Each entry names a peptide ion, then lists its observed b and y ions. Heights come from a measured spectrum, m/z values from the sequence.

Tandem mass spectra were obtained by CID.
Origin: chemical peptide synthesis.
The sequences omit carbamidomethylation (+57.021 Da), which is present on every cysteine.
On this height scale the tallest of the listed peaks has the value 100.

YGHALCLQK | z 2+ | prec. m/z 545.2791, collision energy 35
215.0977	1	b4++
221.0921	1	b2
275.1714	1	y2
331.1887	1	y5++
351.6550	1	b6++
358.1510	12	b3
366.7073	1	y6++
388.2554	2	y3
408.1971	1	b7++
429.1881	8	b4
435.2367	100	y7++
463.7475	10	y8++
472.2263	1	b8++
548.2861	1	y4
661.3702	22	y5
702.3028	3	b6
732.4073	31	y6
815.3868	5	b7
869.4662	2	y7
926.4877	2	y8
943.4454	8	b8

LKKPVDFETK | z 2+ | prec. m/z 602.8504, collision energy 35
242.1863	16	b2
248.1605	7	y2
320.1529	1	y5++
341.2183	1	b6++
369.6871	1	y6++
370.2813	6	b3
377.2031	1	y3
418.2134	1	y7++
467.3340	1	b4
479.2738	1	b8++
482.2609	21	y8++
524.2715	16	y4
529.7977	1	b9++
546.3084	8	y9++
566.4025	2	b5
639.2985	2	y5
681.4294	13	b6
738.3668	1	y6
828.4978	1	b7
835.4196	100	y7
957.5404	12	b8
963.5146	41	y8
1058.5880	3	b9
1091.6095	1	y9

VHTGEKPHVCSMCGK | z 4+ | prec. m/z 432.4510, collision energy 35
147.1128	3	y1
182.5861	1	y3++
204.1343	5	y2
218.1186	2	b6+++
237.1346	48	b2
248.1063	2	y4++
250.4695	1	b7+++
262.6268	2	b5++
291.6223	3	y5++
296.1559	6	b8+++
326.6743	3	b6++
326.8033	3	y8+++
329.1786	8	b9+++
338.1823	7	b3
359.1542	3	y9+++
364.1649	43	y3
371.6377	18	y6++
375.2007	11	b7++
382.5222	25	b10+++
395.2037	8	b4
401.8526	7	y10+++
411.5329	22	b11+++
421.1719	61	y7++
443.7301	36	b8++
444.8668	6	y11+++
455.2130	4	b12+++
463.8739	8	y12+++
489.7014	6	y8++
493.2643	19	b9++
495.2054	21	y4
497.5565	100	y13+++
508.5566	7	b13+++
524.2463	19	b5
538.2277	70	y9++
543.2428	85	y14+++
573.2797	5	b10++
582.2374	59	y5
602.2752	7	y10++
616.7957	30	b11++
652.3413	4	b6
666.7965	2	y11++
682.3159	8	b12++
695.3073	8	y12++
742.2681	24	y6
745.8311	8	y13++
749.3940	4	b7
762.3312	1	b13++
814.3605	1	y14++
841.3365	6	y7
886.4530	1	b8
978.3954	1	y8
1075.4481	1	y9
1145.5520	1	b10

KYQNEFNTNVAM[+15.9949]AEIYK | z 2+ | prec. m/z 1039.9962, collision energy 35
292.1656	5	b2
310.1761	19	y2
420.2242	11	b3
423.2602	31	y3
513.2380	2	b8++
527.7655	1	y9++
534.2671	11	b4
552.3028	21	y4
570.2595	3	b9++
623.3399	36	y5
635.3108	3	y11++
655.3122	3	b11++
663.3097	30	b5
708.8450	3	y12++
728.8299	7	b12++
764.3484	21	b13++
770.3753	30	y6
810.3781	35	b6
828.8698	17	b14++
830.3878	5	y14++
841.4124	91	y7
885.4118	27	b15++
894.4171	18	y15++
924.4210	30	b7
940.4808	31	y8
966.9435	40	b16++
975.9487	100	y16++
1025.4686	19	b8
1054.5238	33	y9
1139.5116	20	b9
1155.5714	54	y10
1238.5801	75	b10
1269.6144	67	y11
1309.6172	40	b11
1416.6827	79	y12
1456.6526	18	b12
1527.6897	16	b13
1545.7253	23	y13
1656.7323	33	b14
1659.7683	30	y14
1769.8163	40	b15
1787.8269	3	y15
1932.8796	6	b16
1950.8903	5	y16

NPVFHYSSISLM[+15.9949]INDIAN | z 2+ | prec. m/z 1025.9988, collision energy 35
432.2089	1	y4
546.2518	4	y5
595.2987	4	b5
659.3359	4	y6
753.3765	1	b13++
758.3621	7	b6
797.3825	11	y14++
806.3713	21	y7
810.3979	15	b14++
845.3940	25	b7
867.9114	42	b15++
919.4553	15	y8
920.4509	12	y16++
924.4535	46	b16++
932.4261	17	b8
959.9720	100	b17++
968.9773	11	y17++
1006.4874	32	y9
1045.5101	25	b9
1119.5714	18	y10
1132.5422	11	b10
1206.6035	18	y11
1245.6262	29	b11
1293.6355	6	y12
1392.6616	20	b12
1456.6989	1	y13
1505.7457	18	b13
1593.7577	8	y14
1619.7887	9	b14
1734.8156	5	b15
1740.8262	4	y15
1847.8997	1	b16

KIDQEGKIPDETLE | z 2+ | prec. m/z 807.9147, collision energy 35
242.1863	1	b2
261.1445	2	y2
357.2133	10	b3
362.1922	1	y3
400.2191	1	b7++
456.7611	1	b8++
485.2718	2	b4
491.2348	2	y4
501.2611	1	y9++
505.2875	1	b9++
562.8010	4	b10++
606.2617	1	y5
614.3144	10	b5
627.3223	8	b11++
671.3359	8	b6
677.8461	35	b12++
687.3252	1	y12++
703.3145	100	y6
734.3881	53	b13++
743.8672	14	y13++
799.4308	29	b7
816.3986	9	y7
912.5149	97	b8
944.4935	3	y8
1001.5150	22	y9
1009.5677	3	b9
1124.5946	17	b10
1130.5576	6	y10
1253.6372	8	b11
1258.6161	7	y11
1354.6849	2	b12
1373.6431	11	y12
1467.7689	1	b13
1486.7272	5	y13

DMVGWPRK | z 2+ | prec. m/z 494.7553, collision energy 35
147.1128	1	y1
247.0747	43	b2
293.6766	2	y4++
303.2139	2	y2
322.1874	7	y5++
346.1431	9	b3
371.7216	82	y6++
400.2667	46	y3
403.1646	7	b4
421.7025	1	b7++
437.2418	44	y7++
586.3460	19	y4
589.2439	7	b5
643.3674	100	y5
686.2966	1	b6
742.4359	29	y6
842.3978	8	b7

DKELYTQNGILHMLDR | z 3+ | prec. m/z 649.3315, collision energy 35
187.0895	1	b3++
244.1292	13	b2
290.1459	3	y2
325.1632	1	b5++
336.1683	7	y5++
373.1718	10	b3
392.7104	7	y6++
403.2299	6	y3
439.7163	2	b7++
449.2524	1	y7++
477.7631	4	y8++
486.2558	16	b4
496.7378	5	b8++
525.2485	4	b9++
534.2704	24	y4
581.7906	4	b10++
598.8138	8	y10++
638.3326	21	b11++
649.3192	1	b5
649.3377	1	y11++
671.3293	23	y5
706.8621	9	b12++
730.8694	76	y12++
750.3668	3	b6
772.3823	12	b13++
784.4134	24	y6
787.4114	77	y13++
828.9243	4	b14++
851.9327	100	y14++
878.4254	6	b7
886.4378	22	b15++
897.4975	3	y7
915.9802	2	y15++
954.5189	5	y8
992.4683	2	b8
1049.4899	4	b9
1068.5619	5	y9
1162.5739	4	b10
1275.6580	2	b11
1297.6681	1	y11
1412.7168	1	b12
1460.7314	1	y12

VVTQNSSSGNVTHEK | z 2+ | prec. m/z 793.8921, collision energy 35
276.1554	3	y2
300.1918	2	b3
413.2143	11	y3
428.2504	1	b4
479.7331	1	y9++
514.2620	19	y4
542.2933	1	b5
580.2706	2	y11++
613.3304	5	y5
629.3253	3	b6
644.2998	8	y12++
656.3180	1	b13++
694.8237	100	y13++
716.3574	1	b7
720.8393	2	b14++
727.3734	7	y6
744.3578	10	y14++
784.3948	41	y7
860.4108	1	b9
871.4268	22	y8
958.4589	26	y9
974.4537	4	b10
1045.4908	26	y10
1073.5222	11	b11
1159.5338	30	y11
1174.5698	3	b12
1287.5924	3	y12
1311.6288	5	b13
1388.6400	13	y13
1440.6714	5	b14

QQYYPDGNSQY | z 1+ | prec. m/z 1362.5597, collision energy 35
397.1718	1	y3
420.1878	1	b3
511.2147	1	y4
568.2361	1	y5
583.2511	1	b4
680.3038	1	b5
683.2631	1	y6
780.3159	100	y7
795.3308	3	b6
852.3522	1	b7
943.3792	38	y8
966.3952	2	b8
1053.4272	2	b9
1106.4425	17	y9
1181.4858	8	b10
1234.5011	1	y10

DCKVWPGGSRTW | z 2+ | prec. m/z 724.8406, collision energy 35
205.0972	1	y1
276.0649	6	b2
306.1448	1	y2
332.1641	1	y6++
380.6905	1	y7++
393.6838	1	b6++
404.1598	7	b3
422.1945	1	b7++
462.2459	1	y3
473.7301	1	y8++
494.2213	1	b9++
503.2282	27	b4
523.2643	1	y9++
549.2780	1	y4
572.2719	2	b10++
587.3118	13	y10++
606.2994	2	y5
622.7957	3	b11++
663.3209	5	y6
667.3271	82	y11++
689.3076	31	b5
760.3737	100	y7
786.3604	1	b6
843.3818	1	b7
900.4033	1	b8
946.4530	76	y8
987.4353	1	b9
1045.5214	22	y9
1143.5364	1	b10
1173.6163	2	y10
1244.5841	1	b11

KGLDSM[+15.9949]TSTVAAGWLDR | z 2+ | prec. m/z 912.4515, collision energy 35
290.1459	2	y2
403.2299	10	y3
414.2347	54	b4
444.2403	2	y8++
469.2184	2	b9++
501.2667	4	b5
538.2802	9	y10++
554.2712	6	b11++
589.3093	13	y4
618.3005	4	b13++
646.3307	33	y5
648.3021	11	b6
705.8377	2	y13++
711.3401	7	b14++
717.3679	28	y6
749.3498	37	b7
763.3512	4	y14++
767.8821	10	b15++
788.4050	90	y7
825.3956	1	b16++
836.3818	5	b8
848.4040	23	y16++
887.4734	26	y8
937.4295	6	b9
988.5211	29	y9
1036.4979	24	b10
1075.5531	35	y10
1107.5350	15	b11
1176.6007	31	y11
1178.5721	14	b12
1235.5936	7	b13
1323.6361	10	y12
1410.6682	100	y13
1421.6730	11	b14
1525.6952	8	y14
1534.7570	11	b15
1649.7839	26	b16
1695.8007	8	y16

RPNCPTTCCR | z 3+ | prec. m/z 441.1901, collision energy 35
168.0784	1	y2++
175.1190	2	y1
248.0938	4	y3++
254.1611	29	b2
264.6210	8	b4++
298.6176	10	y4++
313.1474	1	b5++
335.1496	7	y2
363.6712	100	b6++
368.2041	4	b3
397.6678	37	y6++
414.1951	26	b7++
494.2104	9	b8++
495.1802	43	y3
528.2347	20	b4
534.7046	45	y8++
574.2257	5	b9++
583.2310	2	y9++
596.2279	52	y4
625.2875	1	b5
697.2756	3	y5
726.3351	7	b6
794.3284	9	y6
827.3829	2	b7